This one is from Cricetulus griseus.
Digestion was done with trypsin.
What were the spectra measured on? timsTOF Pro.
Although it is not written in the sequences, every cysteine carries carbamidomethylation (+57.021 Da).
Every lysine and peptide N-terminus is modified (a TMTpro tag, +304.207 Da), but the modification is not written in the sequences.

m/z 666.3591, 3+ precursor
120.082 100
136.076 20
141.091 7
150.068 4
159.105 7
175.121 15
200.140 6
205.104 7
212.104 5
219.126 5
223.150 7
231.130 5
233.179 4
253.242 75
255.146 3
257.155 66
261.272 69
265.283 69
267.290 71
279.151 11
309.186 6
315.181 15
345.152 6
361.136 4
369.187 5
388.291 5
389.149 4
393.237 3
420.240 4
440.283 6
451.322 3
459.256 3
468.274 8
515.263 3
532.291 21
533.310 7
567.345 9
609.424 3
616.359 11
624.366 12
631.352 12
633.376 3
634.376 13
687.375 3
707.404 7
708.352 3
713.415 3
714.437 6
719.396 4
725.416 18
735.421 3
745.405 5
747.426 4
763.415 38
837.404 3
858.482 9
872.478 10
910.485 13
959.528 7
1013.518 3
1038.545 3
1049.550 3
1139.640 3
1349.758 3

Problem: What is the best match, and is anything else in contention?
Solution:
- DLTEFQTNLVPYPR	0.99

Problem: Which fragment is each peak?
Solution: {"120.082": "Imm-F", "763.415": "b4", "532.291": "y4", "136.076": "Imm-Y", "175.121": "y1", "910.485": "b5", "634.376": "b3", "631.352": "y5", "616.359": "b3-H2O", "858.482": "y7", "959.528": "y8", "745.405": "b4-H2O", "420.240": "b1", "515.263": "y4-NH3", "255.146": "y2-NH3", "1038.545": "b6", "735.421": "a4"}